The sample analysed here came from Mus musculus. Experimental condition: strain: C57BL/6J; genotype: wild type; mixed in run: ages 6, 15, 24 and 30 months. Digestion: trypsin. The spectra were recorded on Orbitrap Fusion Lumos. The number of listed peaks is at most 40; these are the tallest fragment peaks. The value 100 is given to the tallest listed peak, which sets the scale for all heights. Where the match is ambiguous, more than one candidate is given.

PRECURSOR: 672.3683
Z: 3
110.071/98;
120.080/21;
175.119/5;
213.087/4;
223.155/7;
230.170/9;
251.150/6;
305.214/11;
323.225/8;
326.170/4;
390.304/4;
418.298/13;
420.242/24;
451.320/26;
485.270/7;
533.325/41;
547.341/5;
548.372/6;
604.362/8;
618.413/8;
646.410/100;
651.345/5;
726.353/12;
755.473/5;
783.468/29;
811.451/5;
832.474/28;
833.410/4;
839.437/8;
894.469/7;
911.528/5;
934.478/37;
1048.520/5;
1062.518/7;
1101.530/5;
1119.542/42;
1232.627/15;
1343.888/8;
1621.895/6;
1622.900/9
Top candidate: (+304.21)-DLLHIGTQARPDLFD
Certainty: near certain, 99%
Molecular formula: C84[13C]7H144N22[15N]2O27; Error: +1.1 ppm; Bond coverage: 8 of 14; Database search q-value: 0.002; Neutral mass: 2014.083 Da; Cleavage: one end was not made by the enzyme; Order not shown by the fragments: T7-Q8, A9-D12, L13-D15
Peak annotations:
110.071	H immonium
120.080	F immonium
213.087	internal PD
223.155	internal LH-CO
251.150	internal LH
305.214	cleaved tag
326.170	internal PDL
420.242	b1
533.325	b2
618.413	a3
646.410	b3
755.473	a4
783.468	b4
811.451	b12++
833.410	y7
1062.518	y9
1101.530	y10-H2O
1119.542	y10
1232.627	y11
1621.895	b12
1622.900	b12 isotope